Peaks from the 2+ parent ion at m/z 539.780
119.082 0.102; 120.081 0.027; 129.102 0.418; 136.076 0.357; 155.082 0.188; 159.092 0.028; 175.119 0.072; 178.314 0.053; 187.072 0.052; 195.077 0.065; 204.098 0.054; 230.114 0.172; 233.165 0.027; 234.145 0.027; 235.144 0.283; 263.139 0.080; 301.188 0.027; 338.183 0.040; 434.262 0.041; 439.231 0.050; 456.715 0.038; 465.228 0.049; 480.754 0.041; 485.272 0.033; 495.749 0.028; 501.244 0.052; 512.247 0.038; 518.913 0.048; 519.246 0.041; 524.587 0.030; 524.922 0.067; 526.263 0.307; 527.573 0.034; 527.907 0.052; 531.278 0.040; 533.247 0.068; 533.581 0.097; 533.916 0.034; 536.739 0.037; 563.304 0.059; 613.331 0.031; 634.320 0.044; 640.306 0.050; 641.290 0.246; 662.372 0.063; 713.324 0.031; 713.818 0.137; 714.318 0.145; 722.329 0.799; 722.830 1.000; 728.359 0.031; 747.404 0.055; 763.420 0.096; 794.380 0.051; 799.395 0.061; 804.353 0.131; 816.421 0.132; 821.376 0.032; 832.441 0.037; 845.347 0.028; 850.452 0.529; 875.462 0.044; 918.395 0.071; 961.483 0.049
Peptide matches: {"YVNKEIQNA": 0.55}
Assignments:
imm(Y): 136.08
y2-NH3: 187.07
y2: 204.10
a2: 235.14
b2: 263.14
b5: 634.32
b6: 747.40
y7-NH3: 799.40
y7: 816.42
b7: 875.46

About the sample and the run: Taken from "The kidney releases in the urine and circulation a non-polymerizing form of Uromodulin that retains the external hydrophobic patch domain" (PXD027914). Sampled organism(s): Homo sapiens. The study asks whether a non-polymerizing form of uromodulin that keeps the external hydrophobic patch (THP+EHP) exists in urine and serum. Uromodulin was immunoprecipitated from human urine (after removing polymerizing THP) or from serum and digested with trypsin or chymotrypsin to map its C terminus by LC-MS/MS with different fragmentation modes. The sample: method: Orbitrap Fusion Lumos, trypsin digest, EThcD. Protease used: trypsin. MS2 fragmentation method: HCD.